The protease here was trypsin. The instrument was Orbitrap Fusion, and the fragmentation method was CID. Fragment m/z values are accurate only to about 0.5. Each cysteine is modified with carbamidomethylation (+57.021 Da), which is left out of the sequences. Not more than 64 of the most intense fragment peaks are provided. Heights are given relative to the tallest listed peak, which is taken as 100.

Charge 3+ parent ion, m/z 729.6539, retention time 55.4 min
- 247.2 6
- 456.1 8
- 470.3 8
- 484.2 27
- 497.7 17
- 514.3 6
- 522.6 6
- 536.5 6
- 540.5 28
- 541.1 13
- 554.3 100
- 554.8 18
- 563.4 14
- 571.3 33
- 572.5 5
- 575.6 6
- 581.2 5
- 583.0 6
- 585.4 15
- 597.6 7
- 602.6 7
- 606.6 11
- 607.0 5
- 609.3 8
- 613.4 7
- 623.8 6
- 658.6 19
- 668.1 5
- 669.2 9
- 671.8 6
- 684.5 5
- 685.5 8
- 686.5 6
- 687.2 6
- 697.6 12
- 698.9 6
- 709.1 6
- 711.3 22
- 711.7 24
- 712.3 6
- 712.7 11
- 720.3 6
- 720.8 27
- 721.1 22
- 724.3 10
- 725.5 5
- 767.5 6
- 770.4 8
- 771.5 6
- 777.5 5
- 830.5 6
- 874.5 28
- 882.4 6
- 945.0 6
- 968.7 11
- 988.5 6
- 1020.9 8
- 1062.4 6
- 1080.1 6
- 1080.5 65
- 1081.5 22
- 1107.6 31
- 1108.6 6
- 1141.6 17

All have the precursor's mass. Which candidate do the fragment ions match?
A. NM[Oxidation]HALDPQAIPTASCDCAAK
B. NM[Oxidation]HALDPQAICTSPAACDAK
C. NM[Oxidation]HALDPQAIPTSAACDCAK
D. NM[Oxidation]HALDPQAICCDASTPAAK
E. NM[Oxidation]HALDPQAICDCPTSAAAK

The peptide is NM[Oxidation]HALDPQAIPTSAACDCAK (C). For the b and y ions, the match counts are 12 for A, 11 for B, 14 for C, 10 for D and 10 for E.

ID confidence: near certain, 99%
Assignments:
m/z 247.2: y4^2
m/z 470.3: b4
m/z 497.7: b9^2
m/z 541.1: y10^2
m/z 554.3: b10^2
m/z 724.3: y6
m/z 725.5: y6 isotope
m/z 882.4: y8
m/z 1020.9: b19^2
m/z 1080.5: y10
m/z 1081.5: y10 isotope
m/z 1107.6: b10
m/z 1108.6: b10 isotope